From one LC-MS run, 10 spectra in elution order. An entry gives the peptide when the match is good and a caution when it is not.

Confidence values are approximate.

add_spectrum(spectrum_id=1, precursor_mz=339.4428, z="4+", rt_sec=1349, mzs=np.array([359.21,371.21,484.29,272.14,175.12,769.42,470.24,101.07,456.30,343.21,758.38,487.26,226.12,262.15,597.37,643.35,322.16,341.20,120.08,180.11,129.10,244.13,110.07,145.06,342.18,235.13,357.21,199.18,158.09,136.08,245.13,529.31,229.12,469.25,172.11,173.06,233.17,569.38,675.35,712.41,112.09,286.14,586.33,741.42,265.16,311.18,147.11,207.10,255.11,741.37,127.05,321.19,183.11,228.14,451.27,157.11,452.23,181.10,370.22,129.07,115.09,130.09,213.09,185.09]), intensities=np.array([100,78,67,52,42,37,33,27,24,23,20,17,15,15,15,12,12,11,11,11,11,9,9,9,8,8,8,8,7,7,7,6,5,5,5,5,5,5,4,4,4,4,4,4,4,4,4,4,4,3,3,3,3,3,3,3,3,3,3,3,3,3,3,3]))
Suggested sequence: RDVLLN(deam)GVQPSR (confidence 99%)
Chemical formula: C57H99N19O19
Calculated mass: 1353.7365 Da
Observed mass: 1353.742 Da
Order not shown by the fragments: R1-D2
Interpreted peaks: 175.12 = y1, 262.15 = y2, 359.21 = y3, 180.11 = y3^2, 487.26 = y4, 586.33 = y5, 643.35 = y6, 758.38 = y7, 272.14 = b2, 371.21 = b3, 484.29 = b4, 597.37 = b5, 712.41 = b6, 769.42 = b7, 157.11 = y1-H2O, 158.09 = y1-NH3, 245.13 = y2-NH3, 341.20 = y3-H2O, 342.18 = y3-NH3, 469.25 = y4-H2O, 470.24 = y4-NH3, 235.13 = y4-H2O^2, 255.11 = b2-NH3, 343.21 = a3, 456.30 = a4, 569.38 = a5, 145.06 = internal-N(deam)G-CO, 173.06 = internal-N(deam)G, 185.09 = internal-PS, 226.12 = internal-QP, 228.14 = internal-VQ, 229.12 = internal-LN(deam), 286.14 = internal-LN(deam)G, 101.07 = immonium Q, 112.09 = immonium R-NH3

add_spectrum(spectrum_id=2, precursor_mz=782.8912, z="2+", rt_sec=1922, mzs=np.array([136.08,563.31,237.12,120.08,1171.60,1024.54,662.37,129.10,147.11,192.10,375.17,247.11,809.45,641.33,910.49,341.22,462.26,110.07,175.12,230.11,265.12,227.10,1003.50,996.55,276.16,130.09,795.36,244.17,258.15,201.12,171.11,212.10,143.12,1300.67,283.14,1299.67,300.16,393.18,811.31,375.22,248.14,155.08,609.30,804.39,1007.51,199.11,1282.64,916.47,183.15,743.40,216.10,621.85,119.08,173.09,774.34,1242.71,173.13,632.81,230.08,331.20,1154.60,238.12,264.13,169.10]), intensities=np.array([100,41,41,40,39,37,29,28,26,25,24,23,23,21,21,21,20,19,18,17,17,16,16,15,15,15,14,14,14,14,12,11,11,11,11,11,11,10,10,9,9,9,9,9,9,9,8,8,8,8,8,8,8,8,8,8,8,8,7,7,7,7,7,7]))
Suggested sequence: YTQFNTFVTSVEK with an M+1 precursor (confidence 99%)
Chemical formula: C72H106N16O23
Calculated mass: 1562.7617 Da
Observed mass: 1563.768 Da (M+1 peak)
Order not shown by the fragments: Y1-T2
Interpreted peaks: 147.11 = y1, 276.16 = y2, 375.22 = y3, 462.26 = y4, 563.31 = y5, 662.37 = y6, 809.45 = y7, 910.49 = y8, 1024.54 = y9, 1171.60 = y10, 1299.67 = y11, 265.12 = b2, 393.18 = b3, 129.10 = y1-H2O, 130.09 = y1-NH3, 258.15 = y2-H2O, 1007.51 = y9-NH3, 1282.64 = y11-NH3, 641.33 = y11-H2O^2, 247.11 = b2-H2O, 375.17 = b3-H2O, 237.12 = a2, 173.13 = internal-VT-CO, 201.12 = internal-VT, 212.10 = internal-TQ-H2O, 216.10 = internal-NT, 230.11 = internal-TQ, 120.08 = immonium F, 136.08 = immonium Y, 1300.67 = y11+i

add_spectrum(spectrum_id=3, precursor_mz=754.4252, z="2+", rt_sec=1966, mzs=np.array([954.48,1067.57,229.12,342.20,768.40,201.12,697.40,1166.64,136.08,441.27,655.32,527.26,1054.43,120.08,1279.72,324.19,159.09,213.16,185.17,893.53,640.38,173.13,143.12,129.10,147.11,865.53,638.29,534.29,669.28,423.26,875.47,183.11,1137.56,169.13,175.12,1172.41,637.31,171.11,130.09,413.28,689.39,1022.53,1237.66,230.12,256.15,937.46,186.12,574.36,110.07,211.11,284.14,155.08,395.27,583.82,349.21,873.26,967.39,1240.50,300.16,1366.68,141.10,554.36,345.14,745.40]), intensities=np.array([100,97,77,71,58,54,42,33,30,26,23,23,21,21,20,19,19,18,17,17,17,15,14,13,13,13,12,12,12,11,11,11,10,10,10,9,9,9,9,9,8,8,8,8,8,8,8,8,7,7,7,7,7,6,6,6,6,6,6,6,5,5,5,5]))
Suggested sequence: EVLVLWLQGH(cam)EK (confidence 65%); or EVLVLWLQGHE(cam)K (confidence 10%)
Observed mass: 1506.836 Da
Interpreted peaks for the leading candidate: 147.11 = y1, 527.26 = y4, 655.32 = y5, 768.40 = y6, 954.48 = y7, 1067.57 = y8, 534.29 = y8^2, 1166.64 = y9, 583.82 = y9^2, 1279.72 = y10, 229.12 = b2, 342.20 = b3, 441.27 = b4, 554.36 = b5, 129.10 = y1-H2O, 130.09 = y1-NH3, 637.31 = y5-H2O, 638.29 = y5-NH3, 937.46 = y7-NH3, 211.11 = b2-H2O, 324.19 = b3-H2O, 423.26 = b4-H2O, 201.12 = a2, 413.28 = a4, 185.17 = internal-VL-CO, 213.16 = internal-VL, 110.07 = immonium H, 159.09 = immonium W

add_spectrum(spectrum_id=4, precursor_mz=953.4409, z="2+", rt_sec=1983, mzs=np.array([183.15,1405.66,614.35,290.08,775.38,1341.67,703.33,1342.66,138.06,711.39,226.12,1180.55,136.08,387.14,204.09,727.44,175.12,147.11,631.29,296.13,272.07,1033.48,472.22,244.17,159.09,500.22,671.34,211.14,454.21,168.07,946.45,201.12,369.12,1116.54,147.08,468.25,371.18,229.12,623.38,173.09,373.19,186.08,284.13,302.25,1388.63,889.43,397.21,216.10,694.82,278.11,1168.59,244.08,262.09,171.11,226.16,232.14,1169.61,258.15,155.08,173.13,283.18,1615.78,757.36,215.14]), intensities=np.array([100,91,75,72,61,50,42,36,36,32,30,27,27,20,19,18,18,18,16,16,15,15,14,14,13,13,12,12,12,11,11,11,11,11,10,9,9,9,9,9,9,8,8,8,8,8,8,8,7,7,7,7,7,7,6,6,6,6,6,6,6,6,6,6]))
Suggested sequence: EC(cam)PIPQFSGNPPM(ox)TWK with an M+1 precursor (confidence 90%)
Chemical formula: C85H125N21O25S2
Calculated mass: 1903.8597 Da
Observed mass: 1904.867 Da (M+1 peak)
Order not shown by the fragments: E1-C2, P5-Q6, P11-W15
Interpreted peaks: 147.11 = y1, 775.38 = y6, 889.43 = y7, 946.45 = y8, 1033.48 = y9, 1180.55 = y10, 1405.66 = y12, 703.33 = y12^2, 290.08 = b2, 387.14 = b3, 500.22 = b4, 711.39 = y6-CH4SO, 1116.54 = y10-CH4SO, 1388.63 = y12-NH3, 671.34 = y12-CH4SO^2, 694.82 = y12-NH3^2, 272.07 = b2-H2O, 369.12 = b3-H2O, 262.09 = a2, 472.22 = a4, 371.18 = internal-C(cam)PI, 373.19 = internal-PQF, 631.29 = internal-PQFSGN, 159.09 = immonium W

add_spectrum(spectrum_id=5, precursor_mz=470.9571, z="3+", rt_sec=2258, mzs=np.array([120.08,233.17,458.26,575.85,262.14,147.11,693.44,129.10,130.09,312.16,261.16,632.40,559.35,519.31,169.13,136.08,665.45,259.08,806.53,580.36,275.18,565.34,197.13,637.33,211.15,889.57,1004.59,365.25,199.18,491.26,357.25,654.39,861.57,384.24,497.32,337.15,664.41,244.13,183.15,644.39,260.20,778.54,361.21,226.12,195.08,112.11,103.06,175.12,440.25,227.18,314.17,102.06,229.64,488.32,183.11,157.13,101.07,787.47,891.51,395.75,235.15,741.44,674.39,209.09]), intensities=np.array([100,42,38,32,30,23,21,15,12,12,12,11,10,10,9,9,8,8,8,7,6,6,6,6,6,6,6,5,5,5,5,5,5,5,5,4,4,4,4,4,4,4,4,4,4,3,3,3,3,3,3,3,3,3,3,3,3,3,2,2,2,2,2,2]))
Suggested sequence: FLINRLPVPVDK (confidence 99%)
Chemical formula: C67H111N17O16
Calculated mass: 1409.8395 Da
Observed mass: 1409.849 Da
Order not shown by the fragments: N4-R5, P7-V8
Interpreted peaks: 147.11 = y1, 262.14 = y2, 361.21 = y3, 458.26 = y4, 229.64 = y4^2, 654.39 = y6, 384.24 = y7^2, 519.31 = y9^2, 575.85 = y10^2, 632.40 = y11^2, 261.16 = b2, 644.39 = b5, 129.10 = y1-H2O, 130.09 = y1-NH3, 244.13 = y2-H2O, 440.25 = y4-H2O, 233.17 = a2, 169.13 = internal-PV-CO, 183.15 = internal-LP-CO, 197.13 = internal-PV, 199.18 = internal-LI-CO, 211.15 = internal-LP, 227.18 = internal-LI, 312.16 = internal-PVD, 497.32 = internal-LINR, 120.08 = immonium F

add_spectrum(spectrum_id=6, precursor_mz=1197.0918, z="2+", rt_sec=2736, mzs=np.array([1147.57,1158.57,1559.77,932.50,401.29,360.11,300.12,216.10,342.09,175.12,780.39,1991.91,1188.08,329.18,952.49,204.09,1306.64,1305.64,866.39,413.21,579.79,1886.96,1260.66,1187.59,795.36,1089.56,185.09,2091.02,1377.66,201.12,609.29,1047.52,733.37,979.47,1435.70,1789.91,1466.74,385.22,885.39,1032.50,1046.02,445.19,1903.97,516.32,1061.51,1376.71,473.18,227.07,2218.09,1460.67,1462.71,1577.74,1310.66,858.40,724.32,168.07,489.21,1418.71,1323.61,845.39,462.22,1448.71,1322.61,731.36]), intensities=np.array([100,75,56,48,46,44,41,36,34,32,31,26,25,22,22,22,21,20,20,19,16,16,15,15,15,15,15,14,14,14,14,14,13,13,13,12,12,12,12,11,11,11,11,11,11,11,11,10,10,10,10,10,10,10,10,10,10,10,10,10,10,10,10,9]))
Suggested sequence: SQLC(cam)PVIEAAFEDMREDLLR with an M+1 precursor (confidence 99%)
Chemical formula: C102H166N28O34S2
Calculated mass: 2391.1563 Da
Observed mass: 2392.169 Da (M+1 peak)
Order not shown by the fragments: S1-Q2, P5-E8, A9-E12, M14-E16
Interpreted peaks: 175.12 = y1, 401.29 = y3, 516.32 = y4, 932.50 = y7, 1047.52 = y8, 733.37 = y12^2, 1903.97 = y16, 952.49 = y16^2, 1032.50 = y17^2, 216.10 = b2, 329.18 = b3, 489.21 = b4, 1460.67 = b13, 1991.91 = b17, 1158.57 = y9-H2O, 1305.64 = y10-H2O, 1377.66 = y11-NH3, 1577.74 = y13-NH3, 1886.96 = y16-NH3, 1187.59 = parent-H2O^2, 1188.08 = parent-NH3^2, 1306.64 = y10-H2O+i

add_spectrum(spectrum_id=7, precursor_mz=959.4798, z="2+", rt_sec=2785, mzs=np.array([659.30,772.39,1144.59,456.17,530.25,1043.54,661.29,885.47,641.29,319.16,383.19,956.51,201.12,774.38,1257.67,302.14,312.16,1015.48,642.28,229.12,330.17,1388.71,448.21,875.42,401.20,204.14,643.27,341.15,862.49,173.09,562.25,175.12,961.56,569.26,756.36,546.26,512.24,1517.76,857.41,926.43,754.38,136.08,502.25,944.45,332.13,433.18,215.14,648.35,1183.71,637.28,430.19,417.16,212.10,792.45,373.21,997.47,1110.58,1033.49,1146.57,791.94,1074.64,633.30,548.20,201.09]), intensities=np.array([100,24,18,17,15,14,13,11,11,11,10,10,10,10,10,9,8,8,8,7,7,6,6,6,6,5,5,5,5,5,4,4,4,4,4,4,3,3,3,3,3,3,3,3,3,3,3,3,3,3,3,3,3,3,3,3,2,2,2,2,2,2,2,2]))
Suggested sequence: DITAEMLTSALLPNEN(deam)GK (confidence 99%)
Chemical formula: C81H136N20O31S
Calculated mass: 1916.9401 Da
Observed mass: 1916.945 Da
Order not shown by the fragments: D1-I2, G17-K18
Interpreted peaks: 204.14 = y2, 319.16 = y3, 448.21 = y4, 562.25 = y5, 659.30 = y6, 772.39 = y7, 885.47 = y8, 956.51 = y9, 1043.54 = y10, 1144.59 = y11, 1257.67 = y12, 1388.71 = y13, 1517.76 = y14, 229.12 = b2, 330.17 = b3, 401.20 = b4, 530.25 = b5, 661.29 = b6, 774.38 = b7, 875.42 = b8, 1033.49 = b10, 1146.57 = b11, 302.14 = y3-NH3, 430.19 = y4-H2O, 641.29 = y6-H2O, 642.28 = y6-NH3, 754.38 = y7-H2O, 312.16 = b3-H2O, 383.19 = b4-H2O, 512.24 = b5-H2O, 643.27 = b6-H2O, 756.36 = b7-H2O, 857.41 = b8-H2O, 944.45 = b9-H2O, 1015.48 = b10-H2O, 201.12 = a2, 373.21 = a4, 502.25 = a5, 633.30 = a6, 173.09 = internal-TA, 201.09 = internal-AE, 212.10 = internal-PN, 215.14 = internal-IT, 332.13 = internal-AEM, 341.15 = internal-PNE, 433.18 = internal-TAEM, 456.17 = internal-PNEN(deam)

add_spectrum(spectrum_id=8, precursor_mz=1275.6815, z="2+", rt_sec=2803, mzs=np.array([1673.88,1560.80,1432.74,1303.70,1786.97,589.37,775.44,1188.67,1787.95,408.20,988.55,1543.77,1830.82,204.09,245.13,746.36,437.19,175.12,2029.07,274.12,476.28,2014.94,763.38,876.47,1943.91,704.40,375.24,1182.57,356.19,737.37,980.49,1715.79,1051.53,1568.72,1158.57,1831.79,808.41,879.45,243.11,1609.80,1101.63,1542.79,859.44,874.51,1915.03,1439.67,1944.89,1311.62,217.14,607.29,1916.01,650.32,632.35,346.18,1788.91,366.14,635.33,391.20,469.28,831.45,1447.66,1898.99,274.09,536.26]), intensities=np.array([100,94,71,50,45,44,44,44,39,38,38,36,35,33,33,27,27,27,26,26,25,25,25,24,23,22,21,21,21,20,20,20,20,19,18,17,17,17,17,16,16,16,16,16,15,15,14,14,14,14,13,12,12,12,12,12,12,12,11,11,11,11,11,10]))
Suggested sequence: IMYLNQLLQEDSLNVADLTSLR with an M+1 precursor (confidence 99%)
Chemical formula: C111H185N29O37S
Calculated mass: 2548.3207 Da
Observed mass: 2549.348 Da (M+1 peak)
Order not shown by the fragments: I1-M2, S20-L21
Interpreted peaks: 175.12 = y1, 375.24 = y3, 476.28 = y4, 589.37 = y5, 704.40 = y6, 775.44 = y7, 874.51 = y8, 988.55 = y9, 1101.63 = y10, 1188.67 = y11, 1303.70 = y12, 1432.74 = y13, 1560.80 = y14, 1673.88 = y15, 1786.97 = y16, 1915.03 = y17, 2029.07 = y18, 245.13 = b2, 408.20 = b3, 635.33 = b5, 763.38 = b6, 876.47 = b7, 1542.79 = y14-H2O, 746.36 = b6-NH3, 859.44 = b7-NH3, 217.14 = a2, 243.11 = internal-NQ, 356.19 = internal-LNQ, 391.20 = internal-YLN, 469.28 = internal-LNQL

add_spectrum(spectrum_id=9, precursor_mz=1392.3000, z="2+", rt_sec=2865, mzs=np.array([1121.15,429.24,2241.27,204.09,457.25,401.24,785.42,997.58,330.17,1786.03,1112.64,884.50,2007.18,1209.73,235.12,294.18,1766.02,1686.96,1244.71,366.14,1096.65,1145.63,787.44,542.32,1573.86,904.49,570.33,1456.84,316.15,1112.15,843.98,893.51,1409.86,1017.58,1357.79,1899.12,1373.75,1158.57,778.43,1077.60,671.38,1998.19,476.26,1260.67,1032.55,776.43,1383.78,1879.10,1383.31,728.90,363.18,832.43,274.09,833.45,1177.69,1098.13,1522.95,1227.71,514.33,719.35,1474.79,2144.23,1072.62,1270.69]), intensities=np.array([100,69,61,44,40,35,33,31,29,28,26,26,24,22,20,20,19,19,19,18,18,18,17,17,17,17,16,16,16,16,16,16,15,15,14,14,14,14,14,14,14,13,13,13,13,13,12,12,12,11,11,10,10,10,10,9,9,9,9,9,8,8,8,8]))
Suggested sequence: ITDVIPHGAINELTVLVLVNTIYFK with an M+1 precursor (confidence 99%)
Chemical formula: C131H212N30O36
Calculated mass: 2781.5681 Da
Observed mass: 2782.585 Da (M+1 peak)
Order not shown by the fragments: I1-D3, N11-E12, F24-K25
Interpreted peaks: 294.18 = y2, 457.25 = y3, 570.33 = y4, 671.38 = y5, 785.42 = y6, 884.50 = y7, 997.58 = y8, 1096.65 = y9, 1209.73 = y10, 1409.86 = y12, 1522.95 = y13, 1766.02 = y15, 1879.10 = y16, 2007.18 = y18, 2144.23 = y19, 1072.62 = y19^2, 2241.27 = y20, 1121.15 = y20^2, 1177.69 = y21^2, 330.17 = b3, 429.24 = b4, 542.32 = b5, 776.43 = b7, 833.45 = b8, 904.49 = b9, 1017.58 = b10, 1260.67 = b12, 1373.75 = b13, 1474.79 = b14, 1573.86 = b15, 787.44 = b15^2, 1686.96 = b16, 843.98 = b16^2, 1786.03 = b17, 893.51 = b17^2, 1899.12 = b18, 1998.19 = b19, 1112.15 = y20-H2O^2, 1112.64 = y20-NH3^2, 728.90 = b14-H2O^2, 778.43 = b15-H2O^2, 1098.13 = b21-H2O^2, 401.24 = a4, 514.33 = a5, 235.12 = internal-PH, 316.15 = internal-TDV, 363.18 = internal-PHGA, 476.26 = internal-PHGAI

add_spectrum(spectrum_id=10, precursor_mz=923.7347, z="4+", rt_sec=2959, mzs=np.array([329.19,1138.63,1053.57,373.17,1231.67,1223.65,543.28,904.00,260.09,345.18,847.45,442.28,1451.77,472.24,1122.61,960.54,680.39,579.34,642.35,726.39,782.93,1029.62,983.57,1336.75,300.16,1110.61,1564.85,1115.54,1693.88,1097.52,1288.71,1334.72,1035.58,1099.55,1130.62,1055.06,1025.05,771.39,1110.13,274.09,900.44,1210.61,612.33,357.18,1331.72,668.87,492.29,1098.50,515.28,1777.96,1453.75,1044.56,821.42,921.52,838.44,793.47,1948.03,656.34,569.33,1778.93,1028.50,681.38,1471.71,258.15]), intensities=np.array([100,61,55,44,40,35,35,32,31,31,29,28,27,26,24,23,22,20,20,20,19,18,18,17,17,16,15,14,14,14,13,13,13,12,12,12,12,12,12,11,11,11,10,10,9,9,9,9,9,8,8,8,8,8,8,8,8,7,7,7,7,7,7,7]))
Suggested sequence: DSGIVAVEEQSLWGLGELLELDLTSNQLTHLPGR with an M+2 precursor (confidence 99%)
Chemical formula: C162H261N43O55
Calculated mass: 3688.8948 Da
Observed mass: 3690.910 Da (M+2 peak)
Order not shown by the fragments: D1-G3, P32-R34
Interpreted peaks: 329.19 = y3, 442.28 = y4, 579.34 = y5, 680.39 = y6, 793.47 = y7, 921.52 = y8, 1035.58 = y9, 1122.61 = y10, 1223.65 = y11, 612.33 = y11^2, 1336.75 = y12, 668.87 = y12^2, 1451.77 = y13, 726.39 = y13^2, 1564.85 = y14, 782.93 = y14^2, 1693.88 = y15, 847.45 = y15^2, 904.00 = y16^2, 960.54 = y17^2, 1025.05 = y18^2, 1053.57 = y19^2, 1110.13 = y20^2, 1138.63 = y21^2, 1231.67 = y22^2, 1331.72 = y24^2, 260.09 = b3, 373.17 = b4, 472.24 = b5, 543.28 = b6, 642.35 = b7, 771.39 = b8, 900.44 = b9, 1028.50 = b10, 1115.54 = b11, 1471.71 = b14, 838.44 = y15-H2O^2, 1044.56 = y19-H2O^2, 1778.93 = y33-H2O^2, 1097.52 = b11-H2O, 1098.50 = b11-NH3, 1210.61 = b12-H2O, 345.18 = a4, 515.28 = a6, 258.15 = internal-SGI, 300.16 = internal-AVE, 357.18 = internal-GLGE

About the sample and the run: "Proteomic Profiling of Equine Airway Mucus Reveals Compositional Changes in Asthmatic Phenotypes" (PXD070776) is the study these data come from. Source organism: Equus caballus. Alcian Blue precipitation of mucus from cell-free BALF, resolubilisation, dialysis, FASP with Lys-C/trypsin digestion, C18 StageTip desalting; nano-LC (PepMap C18, 50 cm) on Q Exactive HF, data-dependent top-15, label-free quantification. Sample details: material: airway mucus from bronchoalveolar lavage fluid; extract: Alcian Blue precipitated mucus pellet, FASP tryptic digest. Peptides were produced with trypsin as the protease. Instrument = Q Exactive HF; fragmentation = HCD.